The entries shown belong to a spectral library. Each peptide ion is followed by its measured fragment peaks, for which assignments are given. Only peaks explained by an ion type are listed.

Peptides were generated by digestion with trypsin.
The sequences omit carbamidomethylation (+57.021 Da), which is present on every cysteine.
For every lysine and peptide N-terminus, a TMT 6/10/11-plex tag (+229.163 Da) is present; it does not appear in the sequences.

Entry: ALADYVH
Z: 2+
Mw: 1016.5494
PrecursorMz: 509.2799
mz: [110.070,136.074,156.075,157.133,185.127,187.070,230.169,255.142,273.212,301.207,414.290,418.205,485.326,600.355,735.422,763.415,834.489,862.485]
rel_int: [0.419,0.368,1.000,0.020,0.013,0.027,0.180,0.023,0.026,0.023,0.028,0.018,0.087,0.505,0.133,0.240,0.035,0.064]
assignment: ["H immonium","Y immonium","y1","int. LA-CO","int. LA","int. AD","cleaved tag","y2","a1","b1","b2","y3","b3","b4","a5","b5","a6","b6"]
Certainty: near certain